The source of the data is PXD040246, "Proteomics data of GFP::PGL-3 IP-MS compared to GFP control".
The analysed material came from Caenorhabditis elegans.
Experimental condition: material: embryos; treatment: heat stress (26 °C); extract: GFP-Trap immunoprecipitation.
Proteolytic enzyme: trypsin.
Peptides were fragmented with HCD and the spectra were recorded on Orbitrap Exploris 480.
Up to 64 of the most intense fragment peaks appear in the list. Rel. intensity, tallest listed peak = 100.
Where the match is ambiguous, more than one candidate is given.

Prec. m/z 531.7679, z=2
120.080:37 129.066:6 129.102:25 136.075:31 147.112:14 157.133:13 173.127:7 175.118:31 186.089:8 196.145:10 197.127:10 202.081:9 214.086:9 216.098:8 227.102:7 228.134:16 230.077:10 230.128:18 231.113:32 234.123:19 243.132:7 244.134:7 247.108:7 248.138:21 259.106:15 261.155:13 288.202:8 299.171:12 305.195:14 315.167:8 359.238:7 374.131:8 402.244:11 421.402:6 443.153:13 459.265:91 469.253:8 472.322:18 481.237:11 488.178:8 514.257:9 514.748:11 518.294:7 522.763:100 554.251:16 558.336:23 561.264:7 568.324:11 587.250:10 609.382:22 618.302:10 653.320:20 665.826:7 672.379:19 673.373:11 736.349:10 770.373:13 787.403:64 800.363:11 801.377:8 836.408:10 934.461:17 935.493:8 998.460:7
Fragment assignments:
- 175.118: y1 +R
- 288.202: y2 +L
- 402.244: y3 +N
- 459.265: y4 +G
- 558.336: y5 +V
- 672.379: y6 +N
- 787.403: y7 +D
- 934.461: y8 +F
- 770.373: y7-NH3
- 259.106: b2-NH3
- 374.131: b3-NH3
- 488.178: b4-NH3
- 587.250: b5-NH3
- 248.138: a2
- 522.763: prec-H2O++
- 202.081: int DN-CO
- 228.134: int NL
- 230.077: int DN
- 120.080: imm(F)
Ranked matches:
- QFDNVGNLR (confident, 99%)
Calculated monoisotopic mass: 1061.5254 Da
Intensity explained: 49%
Bonds covered: 8 of 8
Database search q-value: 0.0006
Species: Caenorhabditis elegans